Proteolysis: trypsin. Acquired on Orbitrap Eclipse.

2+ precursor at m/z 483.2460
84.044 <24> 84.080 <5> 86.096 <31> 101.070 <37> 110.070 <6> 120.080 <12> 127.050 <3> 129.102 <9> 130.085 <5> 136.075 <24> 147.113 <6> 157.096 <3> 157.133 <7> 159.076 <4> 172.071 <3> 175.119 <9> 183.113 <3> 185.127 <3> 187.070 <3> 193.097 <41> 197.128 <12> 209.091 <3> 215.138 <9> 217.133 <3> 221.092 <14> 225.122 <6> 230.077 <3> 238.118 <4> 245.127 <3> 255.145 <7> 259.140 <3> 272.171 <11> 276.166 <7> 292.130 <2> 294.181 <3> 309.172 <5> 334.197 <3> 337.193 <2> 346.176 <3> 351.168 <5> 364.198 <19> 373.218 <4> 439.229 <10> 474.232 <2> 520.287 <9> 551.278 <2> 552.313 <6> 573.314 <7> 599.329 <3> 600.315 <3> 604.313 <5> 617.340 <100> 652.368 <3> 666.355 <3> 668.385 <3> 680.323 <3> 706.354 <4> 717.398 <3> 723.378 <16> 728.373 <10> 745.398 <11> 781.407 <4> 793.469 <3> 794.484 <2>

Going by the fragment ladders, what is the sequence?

Since the precursor at m/z 483.2460 has charge 2+, its neutral mass is 964.477 Da.

The y series is read from the C-terminus and starts from water plus a proton (19.018):
y1 175.119: +156.101 = R
y2 272.171: +97.052 = P
y3 373.218: +101.047 = T
y4 520.287: +147.069 = F
y5 617.340: +97.053 = P
y6 745.398: +128.058 = Q
From the last y ion to the intact peptide (MH+): 220.09 = a gap that could be G + Y

Sequence with mass gaps: {220.09}QPFTPR.

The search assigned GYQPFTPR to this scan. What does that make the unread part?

The gap of 220.09 is GY, calculated 220.085.
Its calculated mass is 964.477 Da, and the precursor gives 964.477.

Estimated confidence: 0.99
Interpreted peaks:
| m/z | ion |
|---|---|
| 84.044 | imm(Q-17) |
| 101.070 | imm(Q) |
| 120.080 | imm(F) |
| 136.075 | imm(Y) |
| 175.119 | y1 |
| 193.097 | a2 |
| 217.133 | PF-28 internal |
| 221.092 | b2 |
| 245.127 | PF internal |
| 255.145 | y2-17 |
| 272.171 | y2 |
| 292.130 | YQ internal |
| 309.172 | y5^2+ |
| 346.176 | PFT internal |
| 364.198 | y6-18^2+ |
| 373.218 | y3 |
| 474.232 | QPFT internal |
| 520.287 | y4 |
| 599.329 | y5-18 |
| 600.315 | y5-17 |
| 617.340 | y5 |
| 728.373 | y6-17 |
| 745.398 | y6 |